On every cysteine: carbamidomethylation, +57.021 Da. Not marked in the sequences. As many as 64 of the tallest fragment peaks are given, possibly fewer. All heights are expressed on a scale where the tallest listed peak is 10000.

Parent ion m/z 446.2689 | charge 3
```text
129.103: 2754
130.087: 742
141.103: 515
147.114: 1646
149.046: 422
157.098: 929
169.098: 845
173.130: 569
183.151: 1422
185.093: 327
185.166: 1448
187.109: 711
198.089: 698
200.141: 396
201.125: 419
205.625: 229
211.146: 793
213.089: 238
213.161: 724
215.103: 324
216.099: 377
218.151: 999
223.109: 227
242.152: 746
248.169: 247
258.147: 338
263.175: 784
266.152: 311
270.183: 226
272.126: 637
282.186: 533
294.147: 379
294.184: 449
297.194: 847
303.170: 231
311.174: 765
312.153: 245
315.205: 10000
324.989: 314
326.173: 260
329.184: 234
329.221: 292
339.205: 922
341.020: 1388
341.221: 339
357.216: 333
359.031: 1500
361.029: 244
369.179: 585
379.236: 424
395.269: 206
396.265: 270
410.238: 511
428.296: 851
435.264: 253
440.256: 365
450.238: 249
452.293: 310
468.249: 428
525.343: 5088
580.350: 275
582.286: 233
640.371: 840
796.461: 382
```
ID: VLQSIGVDPLPAK 0.99
PTMs: none | Calculated monoisotopic mass: 1335.7762 Da | Bonds covered: 8 of 12 | Protein match: Follistatin-related protein 4 (FSTL4, Q6MZW2) | Location: 534-546 | Species: Homo sapiens
Ions assigned:
129.103	y1-H2O
130.087	y1-NH3
141.103	PA-CO internal
147.114	y1
157.098	GV internal
169.098	PA internal
183.151	PL-CO internal
185.093	DP-CO internal
185.166	a2
187.109	VD-CO internal
198.089	QS-H2O internal
200.141	y2-H2O
201.125	y2-NH3
211.146	PL internal
213.089	DP internal
213.161	b2
215.103	VD internal
216.099	QS internal
218.151	y2
242.152	LQ internal
258.147	SIG internal
263.175	y5++
270.183	IGV internal
272.126	GVD internal
297.194	y3-H2O
311.174	LQS-H2O internal
315.205	y3
326.173	DPL internal
329.184	LQS internal
341.221	b3
357.216	SIGV internal
369.179	GVDP internal
379.236	PLPA internal
410.238	b4-H2O
525.343	y5
580.350	b6-H2O
640.371	y6
796.461	y8

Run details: This sample is of Homo sapiens origin. The protein sample was treated with trypsin for digestion. Which fragmentation method? HCD.